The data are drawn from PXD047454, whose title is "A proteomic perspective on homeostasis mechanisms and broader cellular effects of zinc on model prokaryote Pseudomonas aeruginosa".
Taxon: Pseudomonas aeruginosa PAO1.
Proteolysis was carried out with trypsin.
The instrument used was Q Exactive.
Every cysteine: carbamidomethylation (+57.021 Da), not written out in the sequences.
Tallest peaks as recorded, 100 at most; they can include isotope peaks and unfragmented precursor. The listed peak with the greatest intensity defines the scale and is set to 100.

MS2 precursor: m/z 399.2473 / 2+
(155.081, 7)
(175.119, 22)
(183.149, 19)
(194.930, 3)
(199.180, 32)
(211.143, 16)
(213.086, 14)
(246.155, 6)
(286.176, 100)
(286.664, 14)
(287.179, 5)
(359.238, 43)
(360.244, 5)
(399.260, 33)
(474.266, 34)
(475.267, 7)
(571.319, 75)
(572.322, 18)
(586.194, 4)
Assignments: 175.12 (y1) | 246.16 (y2) | 359.24 (y3) | 474.27 (y4) | 571.32 (y5) | 199.18 (a2) | 183.15 (int LP-CO) | 211.14 (int LP) | 213.09 (int PD) | 360.24 (y3 iso1) | 475.27 (y4 iso1) | 572.32 (y5 iso1)
Best candidate: LLPDLAR (99%)
Mods: none; Error: -0.8 ppm; Backbone bonds with an ion: 5 of 6; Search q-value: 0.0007; Precursor neutral mass: 796.480 Da; Residues the ladder does not order: none